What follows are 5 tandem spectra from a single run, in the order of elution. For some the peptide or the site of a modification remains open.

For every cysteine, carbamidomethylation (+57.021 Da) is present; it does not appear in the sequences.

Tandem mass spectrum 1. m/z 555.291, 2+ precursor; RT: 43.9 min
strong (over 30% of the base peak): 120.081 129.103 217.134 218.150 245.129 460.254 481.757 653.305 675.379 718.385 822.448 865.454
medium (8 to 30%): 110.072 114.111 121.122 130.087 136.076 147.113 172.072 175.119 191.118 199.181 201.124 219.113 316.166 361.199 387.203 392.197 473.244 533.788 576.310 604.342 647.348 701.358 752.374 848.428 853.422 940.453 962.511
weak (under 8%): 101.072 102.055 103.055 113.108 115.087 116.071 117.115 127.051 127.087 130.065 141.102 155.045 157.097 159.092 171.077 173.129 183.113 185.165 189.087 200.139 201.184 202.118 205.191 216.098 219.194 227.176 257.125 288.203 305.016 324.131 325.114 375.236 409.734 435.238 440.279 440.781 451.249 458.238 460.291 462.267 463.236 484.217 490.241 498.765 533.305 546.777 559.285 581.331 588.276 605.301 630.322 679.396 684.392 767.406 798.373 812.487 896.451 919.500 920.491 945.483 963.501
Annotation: 147.113: y1 +K, 218.150: y2 +A, 576.310: y5 +N[Deamidated]SR, 647.348: y6 +A, 718.385: y7 +A, 865.454: y8 +F, 962.511: y9 +P, 481.757: y9++, 245.129: b2 +FP, 392.197: b3 +F, 463.236: b4 +A, 129.103: y1-H2O, 130.087: y1-NH3, 200.139: y2-H2O, 201.124: y2-NH3, 559.285: y5-NH3, 630.322: y6-NH3, 701.358: y7-NH3, 848.428: y8-NH3, 945.483: y9-NH3, 473.244: y9-NH3++, 217.134: a2, 435.238: a4, 546.777: precursor-NH3++, 191.118: int FA-CO, 219.113: int FA, 316.166: int PFA, 387.203: int PFAA, 120.081: immonium F
Ranking:
1. FPFAAN[Deamidated]SRAK	0.65
2. FPFAANSR[Deamidated]AK	0.35
The site of the modification is ambiguous.
From protein: Dihydrolipoyl dehydrogenase, mitochondrial (DLD, P09622)

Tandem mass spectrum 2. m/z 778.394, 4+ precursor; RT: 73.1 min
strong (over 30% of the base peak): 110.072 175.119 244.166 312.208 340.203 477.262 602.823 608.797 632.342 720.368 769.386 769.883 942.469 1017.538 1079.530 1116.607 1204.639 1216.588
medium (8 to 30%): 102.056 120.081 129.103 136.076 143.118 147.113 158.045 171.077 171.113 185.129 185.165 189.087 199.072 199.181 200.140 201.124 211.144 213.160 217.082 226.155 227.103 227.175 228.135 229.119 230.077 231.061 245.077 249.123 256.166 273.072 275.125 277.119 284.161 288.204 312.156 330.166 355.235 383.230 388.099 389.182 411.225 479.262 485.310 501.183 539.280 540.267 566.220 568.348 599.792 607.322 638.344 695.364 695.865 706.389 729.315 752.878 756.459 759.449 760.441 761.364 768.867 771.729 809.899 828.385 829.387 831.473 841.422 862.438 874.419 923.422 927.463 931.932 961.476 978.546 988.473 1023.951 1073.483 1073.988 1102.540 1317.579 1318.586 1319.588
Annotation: 147.113: y1 +K, 244.166: y2 +P, 632.342: y5 +PYQ, 760.441: y6 +K, 831.473: y7 +A, 978.546: y8 +F, 1204.639: y10 +PE, 602.823: y10++, 638.344: y11++ +A, 695.364: y12++ +N, 752.878: y13++ +D, 809.899: y14++ +N, 540.267: y14+++, 874.419: y15++ +E, 931.932: y16++ +D, 988.473: y17++ +L, 1102.540: y19++ +EV, 927.463: y24+++, 217.082: b2 +ES, 330.166: b3 +I, 129.103: y1-H2O, 226.155: y2-H2O, 923.422: y16-NH3++, 199.072: b2-H2O, 312.156: b3-H2O, 411.225: b4-H2O, 539.280: b5-H2O, 1017.538: b9-H2O, 1116.607: b10-H2O, 102.056: a1, 189.087: a2, 389.182: int PYQ, 479.262: int VHIE, 110.072: immonium H, 120.081: immonium F, 136.076: immonium Y, 695.865: y12++ iso1
Ranking:
1. ESIVQVHIEVLDENDNAPEFAKPYQPK picked at isotope +1	0.90
From protein: Cadherin-5 (CDH5, P33151)

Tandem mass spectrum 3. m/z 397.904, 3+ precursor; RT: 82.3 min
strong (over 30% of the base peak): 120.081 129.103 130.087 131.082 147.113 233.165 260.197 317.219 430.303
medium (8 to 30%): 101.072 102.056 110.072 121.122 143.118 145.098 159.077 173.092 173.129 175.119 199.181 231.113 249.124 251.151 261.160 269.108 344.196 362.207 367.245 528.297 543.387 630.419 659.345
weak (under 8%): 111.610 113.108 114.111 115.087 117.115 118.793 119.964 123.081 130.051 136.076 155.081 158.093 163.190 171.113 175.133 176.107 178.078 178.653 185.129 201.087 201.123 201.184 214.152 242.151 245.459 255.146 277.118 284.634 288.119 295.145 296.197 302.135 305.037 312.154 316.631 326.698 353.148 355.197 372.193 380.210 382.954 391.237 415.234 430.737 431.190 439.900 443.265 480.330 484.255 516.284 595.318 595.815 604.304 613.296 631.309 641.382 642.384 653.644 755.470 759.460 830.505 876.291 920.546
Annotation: 147.113: y1 +K, 260.197: y2 +L, 317.219: y3 +G, 430.303: y4 +I, 543.387: y5 +L, 630.419: y6 +S, 759.460: y7 +E, 830.505: y8 +A, 261.160: b2 +LF, 362.207: b3 +T, 129.103: y1-H2O, 130.087: y1-NH3, 344.196: b3-H2O, 415.234: b4-H2O, 631.309: b6-H2O, 233.165: a2, 143.118: int IG-CO, 145.098: int TA-CO, 155.081: int TA-H2O, 171.113: int IG, 173.092: int TA, 173.129: int SL-CO, 201.087: int AE, 201.123: int SL, 231.113: int FT-H2O, 249.124: int FT, 288.119: int AES, 302.135: int TAE, 102.056: immonium E, 120.081: immonium F
Ranking:
1. LFTAESLIGLK	0.99
From protein: Coatomer subunit delta (ARCN1, P48444)

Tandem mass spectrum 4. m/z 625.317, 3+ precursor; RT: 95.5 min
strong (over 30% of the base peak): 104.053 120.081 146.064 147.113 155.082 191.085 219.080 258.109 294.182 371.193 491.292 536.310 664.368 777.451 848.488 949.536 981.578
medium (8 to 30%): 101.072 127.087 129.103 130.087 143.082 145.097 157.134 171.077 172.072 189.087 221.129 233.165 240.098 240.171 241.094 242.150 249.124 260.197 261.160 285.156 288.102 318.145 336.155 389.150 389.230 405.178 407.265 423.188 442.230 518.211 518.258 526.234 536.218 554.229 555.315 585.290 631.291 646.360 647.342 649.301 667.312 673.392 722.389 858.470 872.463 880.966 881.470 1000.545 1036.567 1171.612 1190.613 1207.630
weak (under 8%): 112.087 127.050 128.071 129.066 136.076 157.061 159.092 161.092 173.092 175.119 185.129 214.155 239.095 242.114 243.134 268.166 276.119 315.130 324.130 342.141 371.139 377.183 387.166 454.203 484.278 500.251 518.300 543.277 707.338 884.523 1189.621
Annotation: 147.113: y1 +K, 294.182: y2 +F, 407.265: y3 +L, 536.310: y4 +E, 664.368: y5 +Q, 777.451: y6 +I, 389.230: y6++, 848.488: y7 +A, 949.536: y8 +T, 1036.567: y9 +S, 1207.630: y11 +GN, 219.080: b2 +MS, 554.229: b5 +STF, 667.312: b6 +I, 129.103: y1-H2O, 130.087: y1-NH3, 518.300: y4-H2O, 646.360: y5-H2O, 647.342: y5-NH3, 1189.621: y11-H2O, 1190.613: y11-NH3, 288.102: b3-H2O, 389.150: b4-H2O, 536.218: b5-H2O, 649.301: b6-H2O, 191.085: a2, 526.234: a5, 145.097: int TA-CO, 155.082: int TA-H2O, 157.134: int AI-CO, 161.092: int ST-CO, 171.077: int ST-H2O, 172.072: int GN, 173.092: int TA, 185.129: int AI, 189.087: int ST, 214.155: int IQ-CO, 221.129: int TF-CO, 233.165: int FI-CO, 240.098: int QE-H2O, 242.150: int IQ, 243.134: int EL, 249.124: int TF, 258.109: int QE, 261.160: int FI, 276.119: int SST, 285.156: int IGN, 318.145: int STF-H2O, 336.155: int STF, 371.193: int IQE, 423.188: int SSTF, 442.230: int AIQE, 484.278: int IQEL, 518.258: int QELF, 101.072: immonium Q, 104.053: immonium M, 120.081: immonium F
Ranking:
1. MSSTFIGNSTAIQELFK	0.65
2. M[Oxidation]ASTFIGNSTAIQELFK	0.35
The evidence is split between these peptides.

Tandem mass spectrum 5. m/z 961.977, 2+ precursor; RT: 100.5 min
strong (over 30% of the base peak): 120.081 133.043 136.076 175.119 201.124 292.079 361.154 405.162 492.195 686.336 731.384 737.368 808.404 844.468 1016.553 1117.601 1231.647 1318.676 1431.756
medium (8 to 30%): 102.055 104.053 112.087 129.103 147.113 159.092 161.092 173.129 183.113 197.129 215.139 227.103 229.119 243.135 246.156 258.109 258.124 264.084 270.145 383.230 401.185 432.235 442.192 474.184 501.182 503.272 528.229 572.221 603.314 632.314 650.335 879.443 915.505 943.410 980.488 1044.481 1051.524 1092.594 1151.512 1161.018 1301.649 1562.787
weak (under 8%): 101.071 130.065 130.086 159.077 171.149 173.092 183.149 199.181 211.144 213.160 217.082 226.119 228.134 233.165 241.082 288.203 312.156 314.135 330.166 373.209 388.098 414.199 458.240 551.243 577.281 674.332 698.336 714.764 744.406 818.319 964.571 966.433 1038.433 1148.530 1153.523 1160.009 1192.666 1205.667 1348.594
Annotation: 175.119: y1 +R, 246.156: y2 +A, 432.235: y3 +W, 503.272: y4 +A, 632.314: y5 +E, 731.384: y6 +V, 844.468: y7 +I, 915.505: y8 +A, 1016.553: y9 +T, 1117.601: y10 +T, 1231.647: y11 +N, 1318.676: y12 +S, 1431.756: y13 +L, 1562.787: y14 +M, 201.124: b2 +SI, 361.154: b3 +C, 492.195: b4 +M, 1301.649: y12-NH3, 183.113: b2-H2O, 474.184: b4-H2O, 173.129: a2, 173.092: int TA, 213.160: int IV, 229.119: int VE, 258.124: int AW, 264.084: int CM-CO, 292.079: int CM, 405.162: int ICM, 102.055: immonium E, 104.053: immonium M, 112.087: immonium R-NH3, 133.043: immonium C(cam), 159.092: immonium W
Ranking:
1. SICMLSNTTAIVEAWAR	0.99
From protein: Tubulin alpha chain-like 3 (TUBAL3, A6NHL2)

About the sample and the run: Origin (species): Homo sapiens. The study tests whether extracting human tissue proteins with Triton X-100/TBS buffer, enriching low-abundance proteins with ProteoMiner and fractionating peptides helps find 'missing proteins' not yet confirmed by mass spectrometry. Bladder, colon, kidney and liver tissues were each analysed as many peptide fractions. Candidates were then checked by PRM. The peptides result from digestion with trypsin. Ions fragmented via HCD.